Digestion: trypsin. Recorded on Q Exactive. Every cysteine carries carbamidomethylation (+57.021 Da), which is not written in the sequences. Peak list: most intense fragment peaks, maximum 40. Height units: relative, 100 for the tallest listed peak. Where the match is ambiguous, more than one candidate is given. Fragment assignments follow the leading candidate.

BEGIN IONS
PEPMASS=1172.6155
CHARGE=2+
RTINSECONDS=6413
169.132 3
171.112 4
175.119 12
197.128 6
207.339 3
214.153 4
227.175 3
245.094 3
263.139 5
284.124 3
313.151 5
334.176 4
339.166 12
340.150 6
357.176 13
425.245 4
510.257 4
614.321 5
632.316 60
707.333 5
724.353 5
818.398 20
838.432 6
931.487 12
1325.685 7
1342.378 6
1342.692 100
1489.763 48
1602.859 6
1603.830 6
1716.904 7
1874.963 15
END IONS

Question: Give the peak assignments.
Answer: 175.119 is y1, 632.316 is y6, 818.398 is y7, 931.487 is y8, 1342.692 is y12, 1489.763 is y13, 1602.859 is y14, 1716.904 is y15, 1874.963 is y17, 357.176 is b3, 614.321 is y11-H2O++, 1325.685 is y12-NH3, 339.166 is b3-H2O, 340.150 is b3-NH3, 510.257 is b5-NH3, 724.353 is b7-H2O, 838.432 is b8-NH3, 214.153 is a2, 171.112 is internal LG, 313.151 is internal PNT

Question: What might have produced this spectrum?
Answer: QIDLGTNIFPNTVLWPASAMR, 99%

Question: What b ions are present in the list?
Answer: b3.

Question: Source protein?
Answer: Plasma membrane ATPase (PANT1444_LOCUS19068, A0A7S0I0Q1), residues 536 to 556.

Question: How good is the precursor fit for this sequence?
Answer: The calculated m/z comes out at 1172.6095, for an error of +5.1 ppm.

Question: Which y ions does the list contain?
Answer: y1, y6, y7, y8, y12, y13, y14, y15 and y17.